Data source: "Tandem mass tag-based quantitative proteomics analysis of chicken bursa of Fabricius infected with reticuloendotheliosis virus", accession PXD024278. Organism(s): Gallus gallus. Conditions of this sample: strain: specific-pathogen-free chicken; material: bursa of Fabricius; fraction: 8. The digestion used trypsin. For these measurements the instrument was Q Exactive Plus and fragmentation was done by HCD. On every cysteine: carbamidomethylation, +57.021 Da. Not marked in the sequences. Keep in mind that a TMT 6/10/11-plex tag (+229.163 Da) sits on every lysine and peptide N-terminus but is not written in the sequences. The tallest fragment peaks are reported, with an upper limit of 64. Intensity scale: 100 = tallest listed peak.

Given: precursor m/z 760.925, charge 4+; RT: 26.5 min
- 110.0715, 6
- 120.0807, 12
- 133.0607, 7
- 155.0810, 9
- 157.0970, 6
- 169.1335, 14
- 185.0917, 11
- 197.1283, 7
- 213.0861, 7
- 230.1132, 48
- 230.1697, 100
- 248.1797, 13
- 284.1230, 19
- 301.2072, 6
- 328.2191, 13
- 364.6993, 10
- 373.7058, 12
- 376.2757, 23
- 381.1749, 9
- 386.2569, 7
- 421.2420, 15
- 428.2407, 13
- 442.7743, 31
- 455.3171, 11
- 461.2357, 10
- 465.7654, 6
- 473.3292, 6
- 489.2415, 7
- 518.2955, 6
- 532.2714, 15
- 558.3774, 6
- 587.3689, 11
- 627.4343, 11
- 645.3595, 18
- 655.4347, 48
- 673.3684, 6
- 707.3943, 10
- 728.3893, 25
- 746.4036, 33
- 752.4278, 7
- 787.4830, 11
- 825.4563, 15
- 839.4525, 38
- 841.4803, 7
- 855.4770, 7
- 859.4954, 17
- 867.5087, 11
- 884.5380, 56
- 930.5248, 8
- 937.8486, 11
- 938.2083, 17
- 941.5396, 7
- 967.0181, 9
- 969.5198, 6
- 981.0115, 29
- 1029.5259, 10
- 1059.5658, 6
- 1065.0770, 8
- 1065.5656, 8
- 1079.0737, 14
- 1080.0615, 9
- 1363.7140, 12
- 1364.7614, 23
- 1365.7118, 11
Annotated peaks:
  133.0607 y1+
  155.0810 int. PG
  157.0970 int. PS-CO
  169.1335 int. PV-CO
  185.0917 int. PS
  197.1283 int. PV
  213.0861 y2-NH3+
  230.1132 y2+
  230.1697 whole tag
  284.1230 int. PGE
  301.2072 b1+
  328.2191 int. LTI
  381.1749 int. PGEP
  442.7743 y6++
  455.3171 int. KP
  461.2357 b2+
  518.2955 int. CK
  532.2714 b3+
  558.3774 int. SIK
  587.3689 y3+
  645.3595 b4+
  655.4347 int. PSIK
  728.3893 b5-H2O+
  746.4036 b5+
  787.4830 y5+
  839.4525 b11++
  841.4803 b6-H2O+
  859.4954 b6+
  867.5087 y6-NH3+
  884.5380 y6+
  930.5248 b7+
  937.8486 b20+++
  981.0115 b14++
  1029.5259 b15++
  1059.5658 b8+
  1079.0737 b16++
Call: ACALTIAETCKPGEPVPSIKPN, 0.99
PTMs: only the fixed ones | Elemental formula: C125[13C]12H229N30[15N]3O39S2 | From protein: Succinate dehydrogenase [ubiquinone] flavoprotein subunit, mitochondrial (SDHA, Q9YHT1) | Protein positions: 467-488 | Observed mass: 3039.671 Da